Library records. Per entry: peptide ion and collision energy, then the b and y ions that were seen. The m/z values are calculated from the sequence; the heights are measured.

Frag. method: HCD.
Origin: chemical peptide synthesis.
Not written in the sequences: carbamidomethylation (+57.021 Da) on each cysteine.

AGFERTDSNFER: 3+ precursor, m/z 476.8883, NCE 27
129.07, 0.09 b2;
175.12, 0.06 y1;
226.12, 0.01 y3 2+;
276.13, 0.01 b3;
304.16, 0.05 y2;
451.23, 0.11 y3;
512.74, 0.08 y8 2+;
565.27, 0.06 y4;
577.27, 0.35 y9 2+;
650.80, 0.61 y10 2+;
652.30, 0.08 y5;
679.31, 1.00 y11 2+;
767.33, 0.01 y6;
777.35, 0.02 b7;
864.38, 0.02 b8;
978.43, 0.01 b9

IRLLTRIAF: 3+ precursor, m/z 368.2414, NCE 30
166.09, 0.39 y1;
237.12, 0.05 y2;
270.19, 0.16 b2;
377.26, 1.00 b6 2+;
383.28, 0.16 b3;
433.80, 0.24 b7 2+;
469.32, 0.28 b8 2+;
495.32, 0.10 y8 2+;
496.36, 0.05 b4;
506.31, 0.09 y4;
597.41, 0.03 b5;
607.36, 0.29 y5;
720.44, 0.02 y6

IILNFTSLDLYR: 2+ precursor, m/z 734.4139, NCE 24
175.12, 0.10 y1;
227.18, 0.79 b2;
338.18, 0.10 y2;
340.26, 0.27 b3;
454.30, 0.09 b4;
566.29, 0.17 y4;
601.37, 0.13 b5;
621.33, 0.16 y10 2+;
679.38, 0.10 y5;
766.41, 0.40 y6;
867.46, 0.80 y7;
1014.53, 0.38 y8;
1128.57, 0.88 y9;
1241.65, 1.00 y10

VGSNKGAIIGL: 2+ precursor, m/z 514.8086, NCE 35
132.10, 0.51 y1;
157.10, 0.11 b2;
189.12, 0.80 y2;
244.13, 0.01 b3;
302.21, 0.13 y3;
358.17, 0.04 b4;
486.27, 0.13 b5;
543.29, 0.06 b6;
614.33, 0.51 b7;
727.41, 1.00 b8;
840.49, 0.17 b9;
872.52, 0.03 y9;
897.52, 0.08 b10;
929.54, 0.11 y10

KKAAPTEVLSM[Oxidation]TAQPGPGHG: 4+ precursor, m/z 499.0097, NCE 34
129.10, 0.49 b2 2+;
213.10, 0.19 y2;
248.67, 0.02 b5 2+;
257.20, 0.03 b2;
261.13, 0.24 y6 2+;
270.12, 0.04 y3;
299.19, 0.02 b6 2+;
363.71, 0.09 b7 2+;
367.17, 0.28 y4;
399.27, 0.06 b4;
413.25, 0.11 b8 2+;
424.19, 0.28 y5;
469.79, 0.07 b9 2+;
513.30, 0.11 b10 2+;
521.25, 1.00 y6;
586.82, 0.10 b11 2+;
597.37, 0.03 b6;
637.34, 0.11 b12 2+;
649.31, 0.04 y7;
726.41, 0.10 b7;
825.48, 0.08 b8;
938.57, 0.07 b9;
1025.60, 0.02 b10

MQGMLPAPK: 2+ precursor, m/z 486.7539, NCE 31
147.11, 0.09 y1;
244.17, 0.41 y2;
260.11, 0.21 b2;
315.20, 0.03 y3;
317.13, 0.09 b3;
412.26, 0.52 y4;
525.34, 0.11 y5;
656.38, 0.05 y6;
713.40, 1.00 y7;
841.46, 0.16 y8

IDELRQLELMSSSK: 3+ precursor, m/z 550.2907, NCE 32
147.11, 0.12 y1;
229.12, 0.14 b2;
234.14, 0.12 y2;
321.18, 0.08 y3;
358.16, 0.03 b3;
378.21, 0.02 b6 2+;
408.21, 0.18 y4;
499.27, 0.03 b8 2+;
539.25, 0.16 y5;
589.81, 0.06 y10 2+;
627.35, 0.02 b5;
646.36, 0.24 y11 2+;
652.33, 0.17 y6;
710.88, 0.51 y12 2+;
755.40, 0.10 b6;
768.39, 1.00 y13 2+;
781.38, 0.09 y7;
868.49, 0.04 b7;
894.46, 0.02 y8;
997.53, 0.11 b8;
1022.52, 0.02 y9;
1110.62, 0.02 b9

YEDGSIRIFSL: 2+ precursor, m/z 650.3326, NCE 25
132.10, 0.06 y1;
219.13, 0.33 y2;
293.11, 0.58 b2;
366.20, 0.07 y3;
408.14, 0.15 b3;
411.19, 0.02 b7 2+;
465.16, 0.02 b4;
467.74, 0.04 b8 2+;
479.29, 0.02 y4;
541.27, 0.07 b9 2+;
552.19, 0.03 b5;
568.80, 0.03 y10 2+;
584.79, 0.13 b10 2+;
635.39, 0.15 y5;
665.28, 0.01 b6;
748.47, 0.11 y6;
821.38, 0.08 b7;
835.50, 0.08 y7;
892.53, 0.23 y8;
934.46, 0.16 b8;
1007.55, 1.00 y9;
1081.53, 0.27 b9;
1136.59, 0.13 y10;
1168.56, 0.06 b10

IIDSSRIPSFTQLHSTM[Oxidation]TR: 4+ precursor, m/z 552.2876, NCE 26
175.12, 0.02 y1;
227.18, 0.09 b2;
342.20, 0.01 b3;
374.67, 0.02 y6 2+;
593.31, 0.02 y15 3+;
611.28, 0.03 y5;
622.32, 0.09 y16 3+;
660.66, 1.00 y17 3+;
698.35, 0.25 y18 3+;
711.35, 0.03 y12 2+;
748.34, 0.03 y6

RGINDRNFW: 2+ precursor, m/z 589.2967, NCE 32
205.10, 0.65 y1;
327.21, 0.09 b3;
352.17, 0.22 y2;
356.70, 0.48 b6 2+;
413.72, 0.43 b7 2+;
441.26, 0.17 b4;
487.25, 0.39 b8 2+;
556.28, 1.00 b5;
622.31, 0.87 y4;
737.34, 0.09 y5;
851.38, 0.13 y6;
964.46, 0.17 y7;
1021.48, 0.48 y8

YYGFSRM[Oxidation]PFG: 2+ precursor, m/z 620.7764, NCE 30
223.11, 0.05 y2;
320.16, 0.15 y3;
327.13, 0.30 b2;
384.16, 0.19 b3;
429.20, 0.02 y7 2+;
461.20, 0.07 b7 2+;
467.20, 0.02 y4;
509.73, 0.02 b8 2+;
539.24, 0.05 y9 2+;
623.30, 0.06 y5;
710.33, 0.23 y6;
774.36, 0.03 b6;
857.40, 0.15 y7;
914.42, 1.00 y8;
921.39, 0.10 b7;
1077.48, 0.14 y9

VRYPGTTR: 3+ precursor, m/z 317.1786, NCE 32
175.12, 0.31 y1;
256.18, 1.00 b2;
266.15, 0.03 y5 2+;
276.17, 0.24 y2;
377.21, 0.31 y3;
419.24, 0.53 b3;
425.73, 0.10 y7 2+;
434.24, 0.45 y4;
531.29, 0.10 y5;
573.31, 0.09 b5